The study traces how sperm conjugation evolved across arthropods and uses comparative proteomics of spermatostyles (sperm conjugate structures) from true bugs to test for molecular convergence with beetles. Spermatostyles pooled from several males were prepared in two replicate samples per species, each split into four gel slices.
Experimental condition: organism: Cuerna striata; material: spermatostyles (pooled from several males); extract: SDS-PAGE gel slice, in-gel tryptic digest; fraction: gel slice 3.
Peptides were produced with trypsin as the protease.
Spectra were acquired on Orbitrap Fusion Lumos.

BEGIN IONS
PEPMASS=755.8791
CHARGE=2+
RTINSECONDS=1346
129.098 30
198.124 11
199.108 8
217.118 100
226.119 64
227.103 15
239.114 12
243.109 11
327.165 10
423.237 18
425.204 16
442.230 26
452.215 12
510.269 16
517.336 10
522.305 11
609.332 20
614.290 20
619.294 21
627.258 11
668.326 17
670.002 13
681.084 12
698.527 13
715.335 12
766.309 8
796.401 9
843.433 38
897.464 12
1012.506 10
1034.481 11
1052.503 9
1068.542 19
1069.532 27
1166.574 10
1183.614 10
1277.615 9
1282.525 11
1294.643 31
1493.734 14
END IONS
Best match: KNQQDTKPEPQPT 99%
Precursor error: +0.9 ppm | Matched intensity: 62% | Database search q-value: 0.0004 | Protein: MICOS complex subunit (g.16532, A0A1B6GI54) | Residues: 205-217 | Observed mass: 1509.744 Da
Fragment assignments:
ion	m/z
y2-H2O	199.11
y2	217.12
b2-NH3	226.12
int(PE)	227.10
int(NQ)	243.11
y3-H2O	327.17
y4-NH3	425.20
y4	442.23
int(PEPQ)	452.22
b5	614.29
y6	668.33
b6	715.34
b7	843.43
y8	897.46
y9	1012.51
b9-NH3	1052.50
b9	1069.53
b10	1166.57
b11-NH3	1277.62
b11	1294.64